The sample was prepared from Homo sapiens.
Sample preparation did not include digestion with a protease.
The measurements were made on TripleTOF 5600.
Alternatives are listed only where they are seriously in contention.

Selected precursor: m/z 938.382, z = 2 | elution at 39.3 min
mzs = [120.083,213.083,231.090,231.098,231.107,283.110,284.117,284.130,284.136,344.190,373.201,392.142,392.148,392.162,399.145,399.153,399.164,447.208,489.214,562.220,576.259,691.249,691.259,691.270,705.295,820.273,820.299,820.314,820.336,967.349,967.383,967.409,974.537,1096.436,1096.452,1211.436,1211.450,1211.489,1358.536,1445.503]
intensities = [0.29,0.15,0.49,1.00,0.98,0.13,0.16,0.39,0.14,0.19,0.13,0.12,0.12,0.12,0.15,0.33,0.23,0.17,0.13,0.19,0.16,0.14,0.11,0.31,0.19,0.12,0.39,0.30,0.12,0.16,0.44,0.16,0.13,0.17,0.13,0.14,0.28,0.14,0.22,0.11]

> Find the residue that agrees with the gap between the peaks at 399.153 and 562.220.
The gap is 163.067, which matches tyrosine (Y), residue mass 163.063.

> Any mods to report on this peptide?
Negative.

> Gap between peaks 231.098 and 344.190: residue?
With a residue mass of 113.084, leucine or isoleucine (L/I) matches the gap of 113.092.

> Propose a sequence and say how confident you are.
  DPADYEEFEDFSSLPD	99%

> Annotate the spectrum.
imm F	120.083
b2	213.083
y2	231.098
b3	284.130
y3	344.190
internal-FED	392.148
b4	399.153
b5	562.220
b6	691.259
b7	820.299
b8	967.383
b9	1096.436
b10	1211.436
b11	1358.536
b12	1445.503